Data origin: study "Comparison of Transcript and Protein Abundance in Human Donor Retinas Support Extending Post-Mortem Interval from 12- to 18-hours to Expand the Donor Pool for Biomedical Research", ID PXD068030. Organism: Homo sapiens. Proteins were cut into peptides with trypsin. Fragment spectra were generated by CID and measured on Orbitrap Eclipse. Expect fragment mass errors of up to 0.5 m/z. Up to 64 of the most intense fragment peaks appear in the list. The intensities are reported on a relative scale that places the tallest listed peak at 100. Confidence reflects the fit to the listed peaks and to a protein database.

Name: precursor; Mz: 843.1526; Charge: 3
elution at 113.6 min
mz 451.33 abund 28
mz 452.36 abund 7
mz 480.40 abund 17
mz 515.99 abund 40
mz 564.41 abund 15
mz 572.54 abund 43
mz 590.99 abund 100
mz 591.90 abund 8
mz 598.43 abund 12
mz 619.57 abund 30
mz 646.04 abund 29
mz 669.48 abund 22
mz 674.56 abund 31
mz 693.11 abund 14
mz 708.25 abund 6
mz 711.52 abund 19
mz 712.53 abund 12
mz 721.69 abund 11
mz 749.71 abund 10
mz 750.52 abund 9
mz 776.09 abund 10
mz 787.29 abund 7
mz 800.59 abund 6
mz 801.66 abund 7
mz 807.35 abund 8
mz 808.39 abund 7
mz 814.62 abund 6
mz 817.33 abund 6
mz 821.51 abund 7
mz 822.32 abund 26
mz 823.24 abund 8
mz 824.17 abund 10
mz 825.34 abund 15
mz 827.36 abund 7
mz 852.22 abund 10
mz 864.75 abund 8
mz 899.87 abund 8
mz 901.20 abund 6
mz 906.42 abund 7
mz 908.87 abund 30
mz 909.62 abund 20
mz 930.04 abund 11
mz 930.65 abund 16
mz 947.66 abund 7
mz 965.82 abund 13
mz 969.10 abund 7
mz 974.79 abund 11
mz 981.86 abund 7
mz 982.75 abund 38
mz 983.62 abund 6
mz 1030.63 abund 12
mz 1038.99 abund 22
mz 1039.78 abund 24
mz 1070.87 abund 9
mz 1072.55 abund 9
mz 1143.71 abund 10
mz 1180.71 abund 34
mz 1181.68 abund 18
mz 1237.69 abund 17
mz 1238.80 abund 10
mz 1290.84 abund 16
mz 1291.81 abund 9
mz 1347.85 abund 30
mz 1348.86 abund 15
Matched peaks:
- y1+, 451.33
- y2+, 598.43
- y3+, 669.48
- y4+, 800.59
- y7+, 1180.71
- y7++, 590.99
- y8+, 1237.69
- y8++, 619.57
- y9++, 693.11
- y10++, 749.71
- b7+, 1030.63
- b7++, 515.99
- b8+, 1143.71
- b8++, 572.54
- b9+, 1290.84
- b9++, 646.04
- b10+, 1347.85
- b10++, 674.56
- b13++, 864.75
- b14++, 930.04
- b15++, 965.82
- b16++, 1038.99
- y1+ 13C, 452.36
- y7+ 13C, 1181.68
- y8+ 13C, 1238.80
- b9+ 13C, 1291.81
- b10+ 13C, 1348.86
First choice: [TMTpro]-TQLVNVAIFGPPWMAFK[TMTpro] [99%]
Monoisotopic mass: 2526.4318 Da | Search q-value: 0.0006 | Protein: Cell surface glycoprotein MUC18 (MCAM, P43121) | Location: 420-436 | Organism: Homo sapiens | Neutral mass: 2526.436 Da | Residues whose order the peaks leave open: T1-A7, P11-W13